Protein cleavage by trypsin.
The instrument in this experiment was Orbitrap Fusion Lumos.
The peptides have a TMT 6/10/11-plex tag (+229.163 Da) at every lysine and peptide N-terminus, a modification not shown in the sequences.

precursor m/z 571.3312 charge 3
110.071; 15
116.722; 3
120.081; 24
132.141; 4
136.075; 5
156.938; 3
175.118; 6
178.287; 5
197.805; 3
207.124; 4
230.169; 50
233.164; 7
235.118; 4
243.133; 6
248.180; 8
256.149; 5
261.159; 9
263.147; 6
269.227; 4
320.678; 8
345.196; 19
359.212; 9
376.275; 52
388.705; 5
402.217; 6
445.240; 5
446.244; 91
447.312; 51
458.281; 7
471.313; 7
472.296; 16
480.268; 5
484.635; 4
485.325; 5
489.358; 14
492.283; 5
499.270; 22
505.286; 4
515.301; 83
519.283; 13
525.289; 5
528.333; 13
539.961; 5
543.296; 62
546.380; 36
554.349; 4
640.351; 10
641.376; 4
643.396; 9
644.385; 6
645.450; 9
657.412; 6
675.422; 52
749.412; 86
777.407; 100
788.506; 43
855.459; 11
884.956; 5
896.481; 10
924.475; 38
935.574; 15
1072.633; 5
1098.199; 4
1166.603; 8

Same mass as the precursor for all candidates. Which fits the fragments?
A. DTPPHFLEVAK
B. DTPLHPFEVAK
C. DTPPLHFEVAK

A, i.e. DTPPHFLEVAK.

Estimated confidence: confident
Fragment annotation:
ion	m/z
imm. H	110.071
imm. F	120.081
int PH-CO	207.124
intact tag	230.169
int FL-CO	233.164
int PH	235.118
int LE	243.133
int FL	261.159
b1	345.196
y1	376.275
b2	446.244
y2	447.312
a3	515.301
b7++	519.283
b3-H2O	525.289
b3	543.296
y3	546.380
b4	640.351
y4-H2O	657.412
y4	675.422
a5	749.412
b5	777.407
y5	788.506
a6	896.481
b6	924.475
y6	935.574
y7	1072.633
b8	1166.603